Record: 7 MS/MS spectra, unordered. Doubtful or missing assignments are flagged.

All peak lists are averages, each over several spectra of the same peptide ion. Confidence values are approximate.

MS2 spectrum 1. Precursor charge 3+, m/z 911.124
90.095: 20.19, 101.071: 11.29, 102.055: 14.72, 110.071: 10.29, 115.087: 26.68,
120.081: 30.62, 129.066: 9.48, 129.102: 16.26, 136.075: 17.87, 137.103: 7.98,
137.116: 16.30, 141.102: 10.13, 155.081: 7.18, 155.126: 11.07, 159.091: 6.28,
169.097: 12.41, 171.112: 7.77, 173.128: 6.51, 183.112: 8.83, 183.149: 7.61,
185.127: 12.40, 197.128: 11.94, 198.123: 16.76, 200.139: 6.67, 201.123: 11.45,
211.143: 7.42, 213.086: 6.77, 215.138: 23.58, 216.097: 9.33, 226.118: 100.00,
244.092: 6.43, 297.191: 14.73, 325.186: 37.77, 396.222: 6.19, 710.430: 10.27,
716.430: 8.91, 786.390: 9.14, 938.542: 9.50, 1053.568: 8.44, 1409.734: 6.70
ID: EIPQVAGSLEEALN[Deamidated]ELDLDR[Deamidated]EFLK[Deamidated], 30%; else EIPQ[Deamidated]VAGSLEEALNELDLDR[Deamidated]EFLK[Deamidated], 25%; else other, 45%
The peaks do not settle the modification site.
Peak labels for the leading candidate:
90.095: 20.19 <unknown>, 101.071: 11.29 <imm. Q>, 102.055: 14.72 <a_1>, 110.071: 10.29 <unknown>, 115.087: 26.68 <unknown>,
120.081: 30.62 <imm. F>, 129.066: 9.48 <unknown>, 129.102: 16.26 <unknown>, 136.075: 17.87 <unknown>, 137.103: 7.98 <unknown>,
137.116: 16.30 <unknown>, 141.102: 10.13 <unknown>, 155.081: 7.18 <unknown>, 155.126: 11.07 <unknown>, 159.091: 6.28 <unknown>,
169.097: 12.41 <unknown>, 171.112: 7.77 <unknown>, 173.128: 6.51 <unknown>, 183.112: 8.83 <unknown>, 183.149: 7.61 <unknown>,
185.127: 12.40 <unknown>, 197.128: 11.94 <unknown>, 198.123: 16.76 <unknown>, 200.139: 6.67 <unknown>, 201.123: 11.45 <unknown>,
211.143: 7.42 <unknown>, 213.086: 6.77 <unknown>, 215.138: 23.58 <a_2>, 216.097: 9.33 <unknown>, 226.118: 100.00 <unknown>,
244.092: 6.43 <unknown>, 297.191: 14.73 <unknown>, 325.186: 37.77 <unknown>, 396.222: 6.19 <unknown>, 710.430: 10.27 <unknown>,
716.430: 8.91 <unknown>, 786.390: 9.14 <unknown>, 938.542: 9.50 <unknown>, 1053.568: 8.44 <unknown>, 1409.734: 6.70 <unknown>

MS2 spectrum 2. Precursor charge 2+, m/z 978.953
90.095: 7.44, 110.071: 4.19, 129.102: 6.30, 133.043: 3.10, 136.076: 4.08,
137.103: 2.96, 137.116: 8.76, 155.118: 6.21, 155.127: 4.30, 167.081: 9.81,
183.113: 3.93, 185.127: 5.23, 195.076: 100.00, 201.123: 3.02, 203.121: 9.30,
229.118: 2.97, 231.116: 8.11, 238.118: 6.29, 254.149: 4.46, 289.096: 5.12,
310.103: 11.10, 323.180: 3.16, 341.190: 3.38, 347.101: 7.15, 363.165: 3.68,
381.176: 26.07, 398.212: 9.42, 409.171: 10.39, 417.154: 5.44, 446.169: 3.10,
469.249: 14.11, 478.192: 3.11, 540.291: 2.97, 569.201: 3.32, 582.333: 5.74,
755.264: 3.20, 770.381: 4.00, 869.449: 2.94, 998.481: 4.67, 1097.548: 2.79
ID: VMVEGEDEAQVTEFAHR[Label:13C(6)15N(4)], 90%
Mods: a heavy SILAC label on R17
Explained intensity: 11%
Peak labels:
90.095: 7.44 <unknown>, 110.071: 4.19 <imm. H>, 129.102: 6.30 <unknown>, 133.043: 3.10 <unknown>, 136.076: 4.08 <unknown>,
137.103: 2.96 <unknown>, 137.116: 8.76 <unknown>, 155.118: 6.21 <unknown>, 155.127: 4.30 <unknown>, 167.081: 9.81 <unknown>,
183.113: 3.93 <unknown>, 185.127: 5.23 <y_1>, 195.076: 100.00 <unknown>, 201.123: 3.02 <unknown>, 203.121: 9.30 <a_2>,
229.118: 2.97 <unknown>, 231.116: 8.11 <b_2>, 238.118: 6.29 <unknown>, 254.149: 4.46 <unknown>, 289.096: 5.12 <unknown>,
310.103: 11.10 <unknown>, 323.180: 3.16 <unknown>, 341.190: 3.38 <unknown>, 347.101: 7.15 <unknown>, 363.165: 3.68 <unknown>,
381.176: 26.07 <unknown>, 398.212: 9.42 <unknown>, 409.171: 10.39 <unknown>, 417.154: 5.44 <unknown>, 446.169: 3.10 <unknown>,
469.249: 14.11 <unknown>, 478.192: 3.11 <unknown>, 540.291: 2.97 <y_4>, 569.201: 3.32 <unknown>, 582.333: 5.74 <unknown>,
755.264: 3.20 <unknown>, 770.381: 4.00 <y_6>, 869.449: 2.94 <y_7>, 998.481: 4.67 <unknown>, 1097.548: 2.79 <unknown>

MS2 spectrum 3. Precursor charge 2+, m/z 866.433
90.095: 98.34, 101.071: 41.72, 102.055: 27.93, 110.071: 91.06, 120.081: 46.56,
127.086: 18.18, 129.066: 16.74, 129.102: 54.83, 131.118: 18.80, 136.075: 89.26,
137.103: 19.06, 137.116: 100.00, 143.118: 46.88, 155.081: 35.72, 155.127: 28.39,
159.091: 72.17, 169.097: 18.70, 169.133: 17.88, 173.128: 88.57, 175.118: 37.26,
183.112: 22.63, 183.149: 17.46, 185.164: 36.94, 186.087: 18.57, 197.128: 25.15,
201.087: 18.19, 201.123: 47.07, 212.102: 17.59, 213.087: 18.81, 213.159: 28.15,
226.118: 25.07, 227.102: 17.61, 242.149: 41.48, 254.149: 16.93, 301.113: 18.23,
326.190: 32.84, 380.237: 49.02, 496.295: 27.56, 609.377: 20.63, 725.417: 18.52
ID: GIAETAQC[Carboxymethyl]GAILGIGGGK[Carboxymethyl], 60%; else other, 40%
Peak labels:
90.095: 98.34 <unknown>, 101.071: 41.72 <imm. Q>, 102.055: 27.93 <imm. E>, 110.071: 91.06 <unknown>, 120.081: 46.56 <unknown>,
127.086: 18.18 <unknown>, 129.066: 16.74 <unknown>, 129.102: 54.83 <unknown>, 131.118: 18.80 <unknown>, 136.075: 89.26 <unknown>,
137.103: 19.06 <unknown>, 137.116: 100.00 <unknown>, 143.118: 46.88 <a_2>, 155.081: 35.72 <unknown>, 155.127: 28.39 <unknown>,
159.091: 72.17 <unknown>, 169.097: 18.70 <unknown>, 169.133: 17.88 <unknown>, 173.128: 88.57 <unknown>, 175.118: 37.26 <unknown>,
183.112: 22.63 <unknown>, 183.149: 17.46 <unknown>, 185.164: 36.94 <unknown>, 186.087: 18.57 <unknown>, 197.128: 25.15 <unknown>,
201.087: 18.19 <unknown>, 201.123: 47.07 <unknown>, 212.102: 17.59 <unknown>, 213.087: 18.81 <unknown>, 213.159: 28.15 <unknown>,
226.118: 25.07 <unknown>, 227.102: 17.61 <unknown>, 242.149: 41.48 <b_3>, 254.149: 16.93 <unknown>, 301.113: 18.23 <unknown>,
326.190: 32.84 <unknown>, 380.237: 49.02 <unknown>, 496.295: 27.56 <unknown>, 609.377: 20.63 <unknown>, 725.417: 18.52 <unknown>

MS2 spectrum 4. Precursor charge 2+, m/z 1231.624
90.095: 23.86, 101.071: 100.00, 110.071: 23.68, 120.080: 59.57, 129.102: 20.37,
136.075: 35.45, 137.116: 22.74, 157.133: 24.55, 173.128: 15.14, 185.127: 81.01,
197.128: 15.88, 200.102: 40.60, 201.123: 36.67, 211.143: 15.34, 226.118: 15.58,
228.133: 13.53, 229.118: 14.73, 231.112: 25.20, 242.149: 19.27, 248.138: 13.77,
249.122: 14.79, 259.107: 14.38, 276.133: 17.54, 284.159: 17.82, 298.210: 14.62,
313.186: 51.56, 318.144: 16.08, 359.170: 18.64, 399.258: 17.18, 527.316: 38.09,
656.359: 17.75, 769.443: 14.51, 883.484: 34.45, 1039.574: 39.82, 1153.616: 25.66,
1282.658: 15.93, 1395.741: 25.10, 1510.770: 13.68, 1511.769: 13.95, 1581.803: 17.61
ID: LAQFTSLQADLEN[Deamidated]GVNLEQTIR[Deamidated], 20%; else LAQFTSLQADLENGVNLEQ[Deamidated]TIR[Deamidated], 5%; else LAQFTSLQ[Deamidated]ADLEN[Deamidated]GVNLEQTIR, 5%; else LAQFTSLQADLENGVN[Deamidated]LEQTIR[Deamidated], 5%; else other, 65%
The peaks do not settle the modification site.
Peak labels for the leading candidate:
90.095: 23.86 <unknown>, 101.071: 100.00 <imm. Q>, 110.071: 23.68 <unknown>, 120.080: 59.57 <imm. F>, 129.102: 20.37 <unknown>,
136.075: 35.45 <unknown>, 137.116: 22.74 <unknown>, 157.133: 24.55 <a_2>, 173.128: 15.14 <unknown>, 185.127: 81.01 <b_2>,
197.128: 15.88 <unknown>, 200.102: 40.60 <unknown>, 201.123: 36.67 <unknown>, 211.143: 15.34 <unknown>, 226.118: 15.58 <unknown>,
228.133: 13.53 <unknown>, 229.118: 14.73 <unknown>, 231.112: 25.20 <unknown>, 242.149: 19.27 <unknown>, 248.138: 13.77 <unknown>,
249.122: 14.79 <unknown>, 259.107: 14.38 <unknown>, 276.133: 17.54 <unknown>, 284.159: 17.82 <unknown>, 298.210: 14.62 <unknown>,
313.186: 51.56 <b_3>, 318.144: 16.08 <unknown>, 359.170: 18.64 <unknown>, 399.258: 17.18 <unknown>, 527.316: 38.09 <unknown>,
656.359: 17.75 <unknown>, 769.443: 14.51 <unknown>, 883.484: 34.45 <unknown>, 1039.574: 39.82 <unknown>, 1153.616: 25.66 <unknown>,
1282.658: 15.93 <unknown>, 1395.741: 25.10 <unknown>, 1510.770: 13.68 <unknown>, 1511.769: 13.95 <unknown>, 1581.803: 17.61 <unknown>

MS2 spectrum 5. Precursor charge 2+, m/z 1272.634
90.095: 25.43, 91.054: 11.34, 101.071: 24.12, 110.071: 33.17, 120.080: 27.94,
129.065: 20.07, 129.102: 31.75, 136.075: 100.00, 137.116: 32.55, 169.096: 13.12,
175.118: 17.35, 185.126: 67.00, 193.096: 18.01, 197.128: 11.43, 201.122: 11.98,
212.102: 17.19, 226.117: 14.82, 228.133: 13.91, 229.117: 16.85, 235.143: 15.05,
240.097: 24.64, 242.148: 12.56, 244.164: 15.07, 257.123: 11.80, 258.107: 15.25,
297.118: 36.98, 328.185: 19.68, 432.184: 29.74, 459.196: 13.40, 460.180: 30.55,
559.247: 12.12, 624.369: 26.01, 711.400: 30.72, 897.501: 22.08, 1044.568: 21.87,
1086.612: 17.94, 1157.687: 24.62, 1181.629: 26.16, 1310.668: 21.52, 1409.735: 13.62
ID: QQGYVSTEELVEHFSVSPQTIR[Label:13C(6)15N(4)], 90%
Mods: a heavy SILAC label on R22
Explained intensity: 62%
Peak labels:
90.095: 25.43 <unknown>, 91.054: 11.34 <unknown>, 101.071: 24.12 <a_1>, 110.071: 33.17 <imm. H>, 120.080: 27.94 <imm. F>,
129.065: 20.07 <unknown>, 129.102: 31.75 <unknown>, 136.075: 100.00 <imm. Y>, 137.116: 32.55 <unknown>, 169.096: 13.12 <unknown>,
175.118: 17.35 <unknown>, 185.126: 67.00 <y_1>, 193.096: 18.01 <unknown>, 197.128: 11.43 <unknown>, 201.122: 11.98 <int(VE-28)>,
212.102: 17.19 <unknown>, 226.117: 14.82 <int(PQ)>, 228.133: 13.91 <unknown>, 229.117: 16.85 <int(VE)>, 235.143: 15.05 <unknown>,
240.097: 24.64 <b_2-17>, 242.148: 12.56 <unknown>, 244.164: 15.07 <unknown>, 257.123: 11.80 <b_2>, 258.107: 15.25 <unknown>,
297.118: 36.98 <b_3-17>, 328.185: 19.68 <unknown>, 432.184: 29.74 <unknown>, 459.196: 13.40 <b_4-18>, 460.180: 30.55 <b_4-17>,
559.247: 12.12 <b_5-17>, 624.369: 26.01 <y_5>, 711.400: 30.72 <y_6>, 897.501: 22.08 <y_8>, 1044.568: 21.87 <y_9>,
1086.612: 17.94 <unknown>, 1157.687: 24.62 <unknown>, 1181.629: 26.16 <y_10>, 1310.668: 21.52 <y_11>, 1409.735: 13.62 <y_12>

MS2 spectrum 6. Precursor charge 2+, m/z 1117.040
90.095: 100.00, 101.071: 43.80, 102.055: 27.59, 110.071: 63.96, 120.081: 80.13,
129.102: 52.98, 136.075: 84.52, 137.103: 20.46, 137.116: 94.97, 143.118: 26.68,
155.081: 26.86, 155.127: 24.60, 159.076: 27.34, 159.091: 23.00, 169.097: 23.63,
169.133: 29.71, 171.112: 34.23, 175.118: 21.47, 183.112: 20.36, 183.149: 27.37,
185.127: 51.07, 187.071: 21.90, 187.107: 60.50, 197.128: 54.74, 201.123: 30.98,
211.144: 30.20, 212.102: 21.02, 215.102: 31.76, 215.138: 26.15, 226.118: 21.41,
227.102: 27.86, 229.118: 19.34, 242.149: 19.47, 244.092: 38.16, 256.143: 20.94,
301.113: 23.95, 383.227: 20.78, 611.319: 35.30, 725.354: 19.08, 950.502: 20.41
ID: AVITATQMMESMITNPMPTR[Label:13C(6)15N(4)], 90%
Mods: a heavy SILAC label on R20
Explained intensity: 17%
Peak labels:
90.095: 100.00 <unknown>, 101.071: 43.80 <imm. Q>, 102.055: 27.59 <imm. E>, 110.071: 63.96 <unknown>, 120.081: 80.13 <unknown>,
129.102: 52.98 <unknown>, 136.075: 84.52 <unknown>, 137.103: 20.46 <unknown>, 137.116: 94.97 <unknown>, 143.118: 26.68 <a_2>,
155.081: 26.86 <unknown>, 155.127: 24.60 <unknown>, 159.076: 27.34 <unknown>, 159.091: 23.00 <unknown>, 169.097: 23.63 <unknown>,
169.133: 29.71 <unknown>, 171.112: 34.23 <b_2>, 175.118: 21.47 <unknown>, 183.112: 20.36 <unknown>, 183.149: 27.37 <unknown>,
185.127: 51.07 <y_1>, 187.071: 21.90 <unknown>, 187.107: 60.50 <unknown>, 197.128: 54.74 <unknown>, 201.123: 30.98 <unknown>,
211.144: 30.20 <unknown>, 212.102: 21.02 <unknown>, 215.102: 31.76 <unknown>, 215.138: 26.15 <unknown>, 226.118: 21.41 <unknown>,
227.102: 27.86 <unknown>, 229.118: 19.34 <unknown>, 242.149: 19.47 <unknown>, 244.092: 38.16 <unknown>, 256.143: 20.94 <unknown>,
301.113: 23.95 <unknown>, 383.227: 20.78 <y_3>, 611.319: 35.30 <y_5>, 725.354: 19.08 <unknown>, 950.502: 20.41 <unknown>

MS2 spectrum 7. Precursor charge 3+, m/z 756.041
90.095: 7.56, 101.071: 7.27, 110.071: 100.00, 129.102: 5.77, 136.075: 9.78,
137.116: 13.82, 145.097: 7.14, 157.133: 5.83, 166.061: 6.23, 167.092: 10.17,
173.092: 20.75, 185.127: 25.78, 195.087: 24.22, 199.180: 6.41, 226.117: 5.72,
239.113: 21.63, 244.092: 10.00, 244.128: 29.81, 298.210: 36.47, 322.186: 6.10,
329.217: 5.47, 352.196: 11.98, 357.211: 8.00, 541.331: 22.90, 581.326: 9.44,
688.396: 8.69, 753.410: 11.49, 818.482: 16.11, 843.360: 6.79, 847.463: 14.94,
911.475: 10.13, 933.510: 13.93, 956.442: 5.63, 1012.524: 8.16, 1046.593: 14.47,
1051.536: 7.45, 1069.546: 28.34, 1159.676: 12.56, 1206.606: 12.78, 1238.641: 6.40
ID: LAHGN[Deamidated]GEYLIHGTSAPDSVGLR[Deamidated], 90%
Mods: deamidation on N5 and citrullination on R22
Explained intensity: 35%
Peak labels:
90.095: 7.56 <unknown>, 101.071: 7.27 <unknown>, 110.071: 100.00 <imm. H>, 129.102: 5.77 <unknown>, 136.075: 9.78 <imm. Y>,
137.116: 13.82 <unknown>, 145.097: 7.14 <y_2(2+)>, 157.133: 5.83 <a_2>, 166.061: 6.23 <unknown>, 167.092: 10.17 <unknown>,
173.092: 20.75 <unknown>, 185.127: 25.78 <b_2>, 195.087: 24.22 <unknown>, 199.180: 6.41 <unknown>, 226.117: 5.72 <int(SVG-18)>,
239.113: 21.63 <unknown>, 244.092: 10.00 <unknown>, 244.128: 29.81 <int(SVG)>, 298.210: 36.47 <unknown>, 322.186: 6.10 <b_3>,
329.217: 5.47 <unknown>, 352.196: 11.98 <unknown>, 357.211: 8.00 <int(SVGL)>, 541.331: 22.90 <unknown>, 581.326: 9.44 <unknown>,
688.396: 8.69 <unknown>, 753.410: 11.49 <unknown>, 818.482: 16.11 <unknown>, 843.360: 6.79 <b_8>, 847.463: 14.94 <unknown>,
911.475: 10.13 <unknown>, 933.510: 13.93 <unknown>, 956.442: 5.63 <b_9>, 1012.524: 8.16 <unknown>, 1046.593: 14.47 <unknown>,
1051.536: 7.45 <unknown>, 1069.546: 28.34 <unknown>, 1159.676: 12.56 <unknown>, 1206.606: 12.78 <unknown>, 1238.641: 6.40 <unknown>

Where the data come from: The analysed material came from Escherichia coli. Fragmentation type: HCD.